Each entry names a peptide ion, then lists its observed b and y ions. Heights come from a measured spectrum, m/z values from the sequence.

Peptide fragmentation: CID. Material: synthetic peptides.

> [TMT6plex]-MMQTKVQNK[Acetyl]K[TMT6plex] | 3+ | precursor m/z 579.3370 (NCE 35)
188.6415 : 10 = y1(2+); 273.6943 : 50 = y2(2+); 330.7157 : 100 = y3(2+); 361.2107 : 20 = b1; 376.2757 : 999 = y1;
394.7450 : 260 = y4(2+); 425.2298 : 290 = b5(2+); 444.2792 : 220 = y5(2+); 474.7640 : 310 = b6(2+); 492.2512 : 719 = b2;
508.3267 : 60 = y6(2+); 538.7933 : 390 = b7(2+); 546.3813 : 519 = y2; 558.8505 : 400 = y7(2+); 595.8148 : 100 = b8(2+);
620.3098 : 30 = b3; 622.8798 : 310 = y8(2+); 660.4242 : 889 = y3; 680.8676 : 330 = b9(2+); 688.4001 : 20 = y9(2+);
721.3574 : 50 = b4; 788.4828 : 639 = y4; 849.4524 : 150 = b5; 887.5512 : 250 = y5; 948.5208 : 170 = b6;
1076.5793 : 30 = b7; 1190.6223 : 10 = b8

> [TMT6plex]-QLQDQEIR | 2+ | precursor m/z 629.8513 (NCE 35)
288.2030 : 420 = y2; 330.6692 : 50 = y5(2+); 358.2288 : 160 = b1; 417.2456 : 10 = y3; 471.3128 : 110 = b2;
545.3042 : 839 = y4; 599.3714 : 150 = b3; 660.3311 : 50 = y5; 714.3984 : 999 = b4; 788.3897 : 70 = y6;
842.4570 : 110 = b5; 901.4738 : 170 = y7; 971.4995 : 619 = b6; 1084.5836 : 110 = b7

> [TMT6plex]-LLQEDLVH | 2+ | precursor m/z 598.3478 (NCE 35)
255.1452 : 323 = y2; 343.2543 : 103 = b1; 368.2292 : 206 = y3; 370.6823 : 44 = y6(2+); 456.3383 : 103 = b2;
483.2562 : 162 = y4; 612.2988 : 44 = y5; 713.4395 : 162 = b4; 740.3574 : 29 = y6; 828.4664 : 558 = b5;
853.4414 : 15 = y7; 941.5505 : 500 = b6; 1040.6189 : 999 = b7

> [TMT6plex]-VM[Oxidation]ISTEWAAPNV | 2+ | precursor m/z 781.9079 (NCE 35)
329.1819 : 579 = y3; 400.2191 : 90 = y4; 471.2562 : 30 = y5; 657.3355 : 40 = y6; 676.3901 : 10 = b4;
906.4804 : 50 = b6; 1092.5597 : 60 = b7; 1163.5968 : 140 = b8; 1234.6339 : 999 = b9

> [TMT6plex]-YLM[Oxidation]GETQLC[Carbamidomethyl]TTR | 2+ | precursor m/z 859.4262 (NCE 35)
276.1666 : 63 = y2; 377.2143 : 158 = y3; 393.2336 : 967 = b1; 504.7426 : 21 = y8(2+); 506.3176 : 999 = b2;
537.2449 : 421 = y4; 606.7710 : 21 = y10(2+); 650.3290 : 326 = y5; 653.3530 : 536 = b3; 663.3130 : 32 = y11(2+);
710.3745 : 84 = b4; 778.3876 : 347 = y6; 839.4171 : 820 = b5; 879.4353 : 852 = y7; 940.4647 : 147 = b6;
1008.4778 : 137 = y8; 1065.4994 : 915 = y9; 1068.5233 : 337 = b7; 1181.6074 : 368 = b8; 1212.5348 : 452 = y10;
1325.6188 : 568 = y11; 1341.6381 : 179 = b9; 1442.6857 : 105 = b10; 1543.7334 : 189 = b11

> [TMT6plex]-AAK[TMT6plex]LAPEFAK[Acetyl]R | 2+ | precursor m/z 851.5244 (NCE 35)
301.2073 : 80 = b1; 345.2245 : 40 = y2; 372.2444 : 80 = b2; 416.2616 : 60 = y3; 430.7349 : 10 = y7(2+);
457.3154 : 130 = b5(2+); 487.2769 : 10 = y8(2+); 505.8418 : 20 = b6(2+); 563.3300 : 659 = y4; 570.3631 : 210 = b7(2+);
643.8973 : 240 = b8(2+); 665.9059 : 200 = y9(2+); 679.4158 : 280 = b9(2+); 692.3726 : 60 = y5; 701.4244 : 639 = y10(2+);
729.5023 : 799 = b3; 764.4686 : 500 = b10(2+); 789.4254 : 889 = y6; 842.5864 : 549 = b4; 860.4625 : 370 = y7;
913.6235 : 999 = b5; 973.5466 : 539 = y8; 1010.6763 : 20 = b6; 1139.7189 : 529 = b7; 1286.7872 : 170 = b8;
1330.8044 : 150 = y9; 1357.8243 : 140 = b9; 1401.8416 : 210 = y10; 1527.9299 : 310 = b10

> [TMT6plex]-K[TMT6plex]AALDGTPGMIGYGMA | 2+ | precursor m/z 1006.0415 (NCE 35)
498.2017 : 10 = y5; 587.4281 : 70 = b1; 606.8713 : 10 = b8(2+); 611.2858 : 40 = y6; 635.3820 : 230 = b9(2+);
658.4652 : 60 = b2; 700.9022 : 260 = b10(2+); 729.5023 : 60 = b3; 742.3262 : 20 = y7; 757.4443 : 420 = b11(2+);
785.9550 : 390 = b12(2+); 799.3477 : 20 = y8; 842.5864 : 70 = b4; 867.4866 : 180 = b13(2+); 896.4005 : 999 = y9;
957.6133 : 639 = b5; 961.5176 : 440 = b15(2+); 1014.6348 : 30 = b6; 1054.4696 : 90 = y11; 1115.6825 : 519 = b7;
1169.4966 : 10 = y12; 1269.7567 : 30 = b9; 1400.7972 : 120 = b10; 1513.8812 : 80 = b11; 1570.9027 : 20 = b12

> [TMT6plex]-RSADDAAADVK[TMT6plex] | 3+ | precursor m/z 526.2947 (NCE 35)
272.6739 : 10 = b3(2+); 330.1873 : 330 = b4(2+); 331.2077 : 80 = y4(2+); 366.7263 : 10 = y5(2+); 376.2757 : 280 = y1;
386.2713 : 30 = b1; 387.7008 : 999 = b5(2+); 402.2448 : 10 = y6(2+); 423.2194 : 100 = b6(2+); 458.7379 : 849 = b7(2+);
473.3033 : 30 = b2; 475.3441 : 410 = y2; 494.2565 : 240 = b8(2+); 544.3405 : 40 = b3; 551.7700 : 669 = b9(2+);
552.7903 : 130 = y9(2+); 590.3711 : 220 = y3; 601.3041 : 190 = b10(2+); 659.3674 : 20 = b4; 661.4082 : 140 = y4;
732.4453 : 50 = y5; 774.3943 : 20 = b5; 803.4824 : 250 = y6; 845.4315 : 20 = b6; 916.4686 : 40 = b7;
918.5094 : 60 = y7; 1102.5326 : 10 = b9

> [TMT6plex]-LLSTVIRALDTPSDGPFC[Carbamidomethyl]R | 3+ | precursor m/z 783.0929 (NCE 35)
343.2543 : 20 = b1; 456.3383 : 20 = b2; 506.8394 : 40 = b7(2+); 543.3704 : 10 = b3; 598.9000 : 20 = b9(2+);
636.2922 : 539 = y5; 656.4135 : 559 = b10(2+); 706.9374 : 50 = b11(2+); 743.4865 : 30 = b5; 751.3192 : 20 = y6;
856.5705 : 999 = b6; 885.0040 : 20 = b15(2+); 935.4040 : 30 = y8; 946.4702 : 20 = y17(2+); 1003.0122 : 40 = y18(2+);
1007.0645 : 10 = b17(2+); 1036.4517 : 240 = y9; 1087.0798 : 10 = b18(2+); 1151.4786 : 10 = y10

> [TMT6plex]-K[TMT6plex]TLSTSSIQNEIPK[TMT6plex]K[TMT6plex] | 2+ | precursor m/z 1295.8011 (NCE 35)
376.2757 : 40 = y1; 587.4281 : 80 = b1; 688.4758 : 40 = b2; 733.5336 : 30 = y2; 759.9482 : 20 = b10(2+);
801.5599 : 60 = b3; 830.5864 : 999 = y3; 881.0115 : 20 = b12(2+); 888.5919 : 50 = b4; 929.5380 : 10 = b13(2+);
943.6705 : 260 = y4; 989.6395 : 60 = b5; 1072.7130 : 40 = y5; 1076.6716 : 20 = b6; 1108.1669 : 200 = b14(2+);
1163.7036 : 80 = b7; 1186.7560 : 140 = y6; 1276.7877 : 40 = b8; 1314.8146 : 30 = y7; 1404.8462 : 140 = b9;
1427.8987 : 30 = y8; 1514.9307 : 50 = y9; 1518.8892 : 80 = b10; 1601.9626 : 50 = y10; 1647.9318 : 410 = b11;
1703.0104 : 30 = y11; 1761.0159 : 519 = b12; 1790.0424 : 60 = y12; 1903.1265 : 30 = y13

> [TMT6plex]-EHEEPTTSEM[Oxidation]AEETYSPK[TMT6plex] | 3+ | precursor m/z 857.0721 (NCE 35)
359.2128 : 20 = b1; 376.2757 : 220 = y1; 377.6821 : 30 = b4(2+); 473.3285 : 829 = y2; 476.7323 : 10 = b6(2+);
496.2717 : 30 = b2; 560.3605 : 639 = y3; 625.3143 : 60 = b3; 635.2935 : 70 = b9(2+); 708.8112 : 310 = b10(2+);
723.4238 : 500 = y4; 744.3297 : 280 = b11(2+); 754.3569 : 280 = b4; 758.8556 : 10 = y11(2+); 808.8510 : 689 = b12(2+);
824.4716 : 380 = y5; 873.3723 : 490 = b13(2+); 908.4296 : 100 = y14(2+); 923.8961 : 609 = b14(2+); 952.4573 : 60 = b6;
953.5141 : 240 = y6; 972.9509 : 10 = y15(2+); 1005.4278 : 440 = b15(2+); 1037.4722 : 10 = y16(2+); 1048.9438 : 999 = b16(2+);
1053.5050 : 50 = b7; 1082.5568 : 110 = y7; 1097.4702 : 10 = b17(2+); 1140.5371 : 20 = b8; 1153.5939 : 60 = y8;
1269.5796 : 60 = b9; 1300.6293 : 20 = y9; 1416.6150 : 20 = b10; 1487.6521 : 10 = b11

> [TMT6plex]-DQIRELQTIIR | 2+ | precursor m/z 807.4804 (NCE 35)
345.1971 : 90 = b1; 401.2871 : 20 = y3; 473.2557 : 40 = b2; 492.7874 : 10 = b6(2+); 502.3347 : 30 = y4;
514.8142 : 10 = y8(2+); 556.8167 : 20 = b7(2+); 571.3562 : 30 = y9(2+); 586.3398 : 40 = b3; 607.3406 : 120 = b8(2+);
630.3933 : 30 = y5; 635.3855 : 999 = y10(2+); 663.8826 : 110 = b9(2+); 720.4246 : 140 = b10(2+); 742.4409 : 40 = b4;
743.4774 : 190 = y6; 871.4835 : 50 = b5; 872.5200 : 110 = y7; 984.5676 : 10 = b6; 1028.6211 : 30 = y8;
1112.6261 : 20 = b7; 1141.7052 : 30 = y9; 1213.6738 : 20 = b8; 1269.7638 : 20 = y10; 1326.7579 : 50 = b9;
1439.8419 : 120 = b10